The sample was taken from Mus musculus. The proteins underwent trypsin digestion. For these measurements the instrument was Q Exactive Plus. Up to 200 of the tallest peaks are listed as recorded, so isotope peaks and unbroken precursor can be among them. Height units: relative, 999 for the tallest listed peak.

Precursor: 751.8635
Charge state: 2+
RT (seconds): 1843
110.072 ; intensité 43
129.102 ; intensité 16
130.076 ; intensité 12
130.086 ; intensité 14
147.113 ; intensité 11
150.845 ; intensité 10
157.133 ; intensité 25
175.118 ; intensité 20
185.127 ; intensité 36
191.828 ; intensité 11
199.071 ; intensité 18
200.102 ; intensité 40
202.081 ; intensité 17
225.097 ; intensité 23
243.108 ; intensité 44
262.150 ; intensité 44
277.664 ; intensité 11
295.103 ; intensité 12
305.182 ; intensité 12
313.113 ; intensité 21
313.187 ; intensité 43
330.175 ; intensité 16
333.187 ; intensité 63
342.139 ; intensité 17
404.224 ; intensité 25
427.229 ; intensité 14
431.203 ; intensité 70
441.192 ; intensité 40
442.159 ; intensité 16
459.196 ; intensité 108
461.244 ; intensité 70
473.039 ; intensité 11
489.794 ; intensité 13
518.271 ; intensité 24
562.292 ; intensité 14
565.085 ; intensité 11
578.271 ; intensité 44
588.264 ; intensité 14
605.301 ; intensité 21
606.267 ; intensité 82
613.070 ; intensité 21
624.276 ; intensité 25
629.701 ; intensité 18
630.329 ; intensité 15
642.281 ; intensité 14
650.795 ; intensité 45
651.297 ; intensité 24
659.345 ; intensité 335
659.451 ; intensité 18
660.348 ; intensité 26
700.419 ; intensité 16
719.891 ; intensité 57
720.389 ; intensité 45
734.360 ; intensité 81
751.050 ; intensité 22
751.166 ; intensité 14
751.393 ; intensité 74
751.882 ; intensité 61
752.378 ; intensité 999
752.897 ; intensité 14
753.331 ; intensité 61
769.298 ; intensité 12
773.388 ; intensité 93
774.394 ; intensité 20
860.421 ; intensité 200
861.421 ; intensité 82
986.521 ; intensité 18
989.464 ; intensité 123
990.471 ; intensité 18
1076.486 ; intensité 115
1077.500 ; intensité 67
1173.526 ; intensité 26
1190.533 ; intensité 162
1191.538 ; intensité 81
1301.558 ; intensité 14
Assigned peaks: 157.133 a2, 175.118 y1, 185.127 b2, 200.102 internal-AQ, 202.081 internal-NS, 243.108 internal-QN, 262.150 y2, 313.187 b3, 330.175 y7(2+), 333.187 y3, 404.224 y4, 427.229 b4, 461.244 y5, 562.292 y6, 650.795 y13-H2O(2+), 651.297 y13-H2O(2+) M+1, 659.345 y7, 660.348 y7 M+1, 773.388 y8, 774.394 y8 M+1, 860.421 y9, 861.421 y9 M+1, 989.464 y10, 990.471 y10 M+1, 1076.486 y11, 1190.533 y12, 1191.538 y12 M+1, 1301.558 y13-NH3
Call: LAQNSESNPTGAASR 99%
Modified residues: none; Chemical formula: C59H99N21O25; Error: +0.2 ppm; Intensity explained: 43%; Backbone bonds with an ion: 13 of 14; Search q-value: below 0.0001; Neutral mass: 1501.712 Da